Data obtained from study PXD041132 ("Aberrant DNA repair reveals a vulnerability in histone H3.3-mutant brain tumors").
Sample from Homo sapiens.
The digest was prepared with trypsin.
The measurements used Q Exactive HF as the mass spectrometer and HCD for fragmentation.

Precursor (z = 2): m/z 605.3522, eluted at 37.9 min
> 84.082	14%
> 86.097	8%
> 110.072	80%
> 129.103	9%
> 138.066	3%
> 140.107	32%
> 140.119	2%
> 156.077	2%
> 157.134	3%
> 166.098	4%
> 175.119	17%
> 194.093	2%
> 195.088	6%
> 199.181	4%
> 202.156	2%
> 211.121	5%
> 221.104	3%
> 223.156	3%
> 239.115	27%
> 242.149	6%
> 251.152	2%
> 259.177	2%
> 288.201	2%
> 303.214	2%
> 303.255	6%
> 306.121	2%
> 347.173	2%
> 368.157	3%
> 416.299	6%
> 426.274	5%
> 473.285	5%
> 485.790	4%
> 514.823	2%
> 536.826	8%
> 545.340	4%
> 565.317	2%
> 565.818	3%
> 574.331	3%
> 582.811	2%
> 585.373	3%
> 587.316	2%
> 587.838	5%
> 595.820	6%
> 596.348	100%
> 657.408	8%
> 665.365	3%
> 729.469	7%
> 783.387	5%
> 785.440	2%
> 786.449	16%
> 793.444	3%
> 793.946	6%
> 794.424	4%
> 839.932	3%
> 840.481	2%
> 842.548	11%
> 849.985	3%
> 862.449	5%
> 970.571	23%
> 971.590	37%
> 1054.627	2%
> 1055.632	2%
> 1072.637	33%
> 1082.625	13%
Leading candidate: HTELK[Propionyl]EKLR
ID confidence: 90%
Chemical formula: C53H92N16O16 | Mass error: +1.8 ppm | Organism: Homo sapiens
Ion assignments: 84.082 imm(K-NH3), 86.097 imm(L/I), 110.072 imm(H), 175.119 y1, 211.121 a2, 221.104 b2-H2O, 239.115 b2, 288.201 y2, 368.157 b3, 416.299 y3, 536.826 y8++, 545.340 y4, 596.348 p-H2O++, 665.365 b5, 729.469 y5, 842.548 y6, 971.590 y7, 1054.627 y8-H2O, 1055.632 y8-H2O isotope, 1072.637 y8